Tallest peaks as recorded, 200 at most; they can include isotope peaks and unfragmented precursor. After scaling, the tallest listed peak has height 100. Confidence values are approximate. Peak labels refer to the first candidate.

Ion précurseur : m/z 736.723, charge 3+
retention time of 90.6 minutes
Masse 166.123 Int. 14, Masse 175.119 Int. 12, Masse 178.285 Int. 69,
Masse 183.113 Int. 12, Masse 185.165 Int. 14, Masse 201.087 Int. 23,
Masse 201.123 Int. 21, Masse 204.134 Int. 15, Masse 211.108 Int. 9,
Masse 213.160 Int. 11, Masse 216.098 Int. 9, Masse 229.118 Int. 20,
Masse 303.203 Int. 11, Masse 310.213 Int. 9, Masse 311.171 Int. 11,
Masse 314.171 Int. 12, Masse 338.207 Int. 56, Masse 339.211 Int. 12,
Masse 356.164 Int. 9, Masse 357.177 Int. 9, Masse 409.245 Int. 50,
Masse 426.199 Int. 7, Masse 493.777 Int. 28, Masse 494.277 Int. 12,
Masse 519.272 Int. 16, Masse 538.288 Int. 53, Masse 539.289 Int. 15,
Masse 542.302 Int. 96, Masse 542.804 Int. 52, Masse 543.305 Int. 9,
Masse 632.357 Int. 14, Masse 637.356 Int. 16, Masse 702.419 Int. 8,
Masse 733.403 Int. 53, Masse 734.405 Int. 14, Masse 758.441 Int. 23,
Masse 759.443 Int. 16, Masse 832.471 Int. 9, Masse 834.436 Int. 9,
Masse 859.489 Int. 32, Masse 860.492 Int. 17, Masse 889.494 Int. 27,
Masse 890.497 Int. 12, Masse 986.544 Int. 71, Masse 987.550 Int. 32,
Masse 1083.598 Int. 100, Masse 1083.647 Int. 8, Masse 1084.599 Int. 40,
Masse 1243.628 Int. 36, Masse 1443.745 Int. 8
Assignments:
175.119: y1 +R
519.272: y4 +MNV
632.357: y5 +I
733.403: y6 +T
832.471: y7 +V
889.494: y8 +G
986.544: y9 +P
493.777: y9^2
1083.598: y10 +P
542.302: y10^2
1243.628: y11 +C(cam)
1443.745: y13 +SI
338.207: b3 +(pyro)-QLL
409.245: b4 +A
538.288: b5 +E
637.356: b6 +V
834.436: b8-H2O
310.213: a3
183.113: internal SI-H2O
201.087: internal AE
201.123: internal SI
211.108: internal EV-H2O
216.098: internal QS
229.118: internal EV
314.171: internal LAE
357.177: internal EVQ
339.211: b3 13C
494.277: y9^2 13C
539.289: b5 13C
542.804: y10^2 13C
543.305: y10^2 13C2
734.405: y6 13C
890.497: y8 13C
987.550: y9 13C
1084.599: y10 13C
Best candidate: (pyro)-QLLAEVQSIC(cam)PPGVTIMNVR
Confidence in the match: 99%
Lower-ranked matches: -
PTMs: cyclisation to pyroglutamate on the N-terminus and carbamidomethylation on C10
Monoisotopic mass: 2207.1442 Da
Intensity explained: 79%
Bond coverage: 14 of 19
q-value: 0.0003
Species: Escherichia coli

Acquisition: Sample: Escherichia coli. Sample details: run type: fraction series; strain: K12; material: affinity pull-down eluate from cell lysate; genotype: SPA-tagged nusG; treatment: anti-FLAG pull-down, bait NusG; extract: sulfo-SDA crosslinked tryptic peptides, peptide size exclusion fraction; fraction: SEC fraction 08. The protein sample was treated with trypsin for digestion. Data acquired on Orbitrap Fusion Lumos.